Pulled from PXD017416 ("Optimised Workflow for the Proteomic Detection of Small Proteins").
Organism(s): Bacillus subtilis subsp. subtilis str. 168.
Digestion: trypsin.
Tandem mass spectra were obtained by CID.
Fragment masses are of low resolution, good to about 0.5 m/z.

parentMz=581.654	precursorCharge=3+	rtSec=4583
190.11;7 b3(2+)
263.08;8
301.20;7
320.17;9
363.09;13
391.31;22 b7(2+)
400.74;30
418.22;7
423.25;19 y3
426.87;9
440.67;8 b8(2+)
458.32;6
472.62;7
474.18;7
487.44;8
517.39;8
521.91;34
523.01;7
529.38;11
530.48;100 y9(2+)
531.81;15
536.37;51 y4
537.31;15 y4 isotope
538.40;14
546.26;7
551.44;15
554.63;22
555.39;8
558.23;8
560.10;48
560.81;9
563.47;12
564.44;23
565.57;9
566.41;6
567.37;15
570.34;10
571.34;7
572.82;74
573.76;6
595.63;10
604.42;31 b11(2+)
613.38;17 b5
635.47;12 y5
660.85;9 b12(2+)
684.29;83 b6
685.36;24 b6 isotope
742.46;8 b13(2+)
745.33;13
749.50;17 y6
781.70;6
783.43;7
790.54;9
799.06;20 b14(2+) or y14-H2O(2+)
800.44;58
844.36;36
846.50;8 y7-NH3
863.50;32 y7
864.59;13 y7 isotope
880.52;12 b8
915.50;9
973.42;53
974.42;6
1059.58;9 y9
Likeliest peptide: KYSSFAPVNNVIYIK, 99%
Modifications: none; Molecular formula: C83H127N19O22; Theoretical neutral mass: 1741.9403 Da; Explained intensity: 43%; Bonds covered: 10 of 14; Organism: Bacillus subtilis; Precursor neutral mass: 1741.940 Da; Peptide ends: one end was not made by the enzyme